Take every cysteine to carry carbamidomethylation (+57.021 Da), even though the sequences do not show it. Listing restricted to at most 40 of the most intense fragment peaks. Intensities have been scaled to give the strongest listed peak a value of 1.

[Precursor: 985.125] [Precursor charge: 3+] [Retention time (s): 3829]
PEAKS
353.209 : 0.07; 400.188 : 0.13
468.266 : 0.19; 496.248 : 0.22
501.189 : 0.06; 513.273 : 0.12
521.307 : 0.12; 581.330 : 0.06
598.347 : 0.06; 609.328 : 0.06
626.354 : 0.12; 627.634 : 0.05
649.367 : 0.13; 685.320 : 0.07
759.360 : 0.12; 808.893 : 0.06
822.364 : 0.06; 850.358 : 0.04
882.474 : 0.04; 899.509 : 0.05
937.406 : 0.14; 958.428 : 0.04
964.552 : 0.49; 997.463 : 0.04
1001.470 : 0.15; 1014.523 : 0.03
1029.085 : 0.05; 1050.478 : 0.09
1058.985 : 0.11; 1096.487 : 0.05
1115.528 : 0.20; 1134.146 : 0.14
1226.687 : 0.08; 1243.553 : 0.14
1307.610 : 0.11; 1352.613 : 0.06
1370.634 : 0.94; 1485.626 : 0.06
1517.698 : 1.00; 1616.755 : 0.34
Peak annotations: y4 (521.307), y5 (649.367), y7 (899.509), y8 (1014.523), b5 (513.273), b6 (626.354), y7-NH3 (882.474), y12-H3PO4 (1370.634), y13-H3PO4 (1517.698), y13-H3PO4^2 (759.360), y14-H3PO4 (1616.755), y14-H3PO4^2 (808.893), y18-H3PO4^2 (1001.470), y19-H3PO4^2 (1058.985), y20-H3PO4^2 (1115.528), b5-NH3 (496.248), b6-NH3 (609.328)
Peptide: LLDGNLLDGQAEVFGS(+79.97)DDDHIQFVQK, good, 90%
Modifications: phosphorylation on S16
Formula: C126H194N33O47P
Monoisotopic mass: 2952.3542 Da
Share of listed intensity explained: 63%
Cleavages seen: 6 of 25
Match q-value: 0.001
Neutral mass: 2952.353 Da

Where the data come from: This sample is of Homo sapiens origin. Recorded for this sample: strain: P31/FUJ; material: acute myeloid leukaemia cell line cells; health: acute myeloid leukaemia; treatment: cytarabine; dose: 2 µM; time: 2 h; extract: phosphopeptide enrichment (TiO2). The protein sample was treated with trypsin for digestion. Data acquired on Q Exactive.